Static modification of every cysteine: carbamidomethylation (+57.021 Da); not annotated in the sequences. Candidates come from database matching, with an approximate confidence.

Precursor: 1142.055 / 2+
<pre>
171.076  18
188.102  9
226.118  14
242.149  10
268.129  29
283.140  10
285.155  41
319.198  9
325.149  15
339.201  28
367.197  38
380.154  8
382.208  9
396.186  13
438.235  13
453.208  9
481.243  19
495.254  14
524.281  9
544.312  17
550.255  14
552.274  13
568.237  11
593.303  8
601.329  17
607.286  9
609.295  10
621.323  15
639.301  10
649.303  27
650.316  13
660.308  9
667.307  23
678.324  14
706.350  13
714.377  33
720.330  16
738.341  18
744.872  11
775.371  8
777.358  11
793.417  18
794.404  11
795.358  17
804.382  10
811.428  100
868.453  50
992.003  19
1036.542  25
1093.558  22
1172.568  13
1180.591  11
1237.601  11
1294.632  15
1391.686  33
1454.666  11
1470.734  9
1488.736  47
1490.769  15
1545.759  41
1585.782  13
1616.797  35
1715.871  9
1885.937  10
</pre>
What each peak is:
y5: 544.312
y6: 601.329
y7: 714.377
y8: 811.428
y9: 868.453
y11: 1036.542
y12: 1093.558
y13: 1180.591
y14: 1237.601
y15: 1294.632
y16: 1391.686
y17: 1488.736
y17²⁺: 744.872
y18: 1545.759
y19: 1616.797
y20: 1715.871
y22: 1885.937
y23²⁺: 992.003
b7: 568.237
b8: 667.307
b9: 738.341
b10: 795.358
y8-NH3: 794.404
y15-NH3²⁺: 639.301
y17-H2O: 1470.734
b5-H2O: 380.154
b9-H2O: 720.330
b10-H2O: 777.358
b19-H2O: 1454.666
int P[+15.9949]G: 171.076
int AGP: 226.118
int GPP[+15.9949]: 268.129
int GPAG: 283.140
int QGV: 285.155
int GGPP[+15.9949]: 325.149
int PP[+15.9949]GV: 367.197
int PPGGS: 396.186
int PP[+15.9949]GVA: 438.235
int PPGGSG: 453.208
int PP[+15.9949]GVAG: 495.254
Ranking:
1) GEGGPP[+15.9949]GVAGPPGGSGPAGPP[+15.9949]GP[+15.9949]QGVK (75%)
Measured neutral mass: 2282.095 Da

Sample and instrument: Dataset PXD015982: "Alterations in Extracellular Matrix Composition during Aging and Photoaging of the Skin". Source species: Homo sapiens. Cryo-milled skin was extracted step-wise into a cellular fraction (NaCl/CHAPS), a soluble ECM fraction (chaotrope) and an insoluble ECM fraction (CNBr digest). Each fraction was digested by FASP with trypsin and analysed by nanoLC C18 120-min gradient on an LTQ Orbitrap Velos with top-20 CID. Experimental condition: material: skin, hip; extract: insoluble ECM fraction (CNBr digest). The digesting enzyme was trypsin. Setup: LTQ Orbitrap Velos, HCD.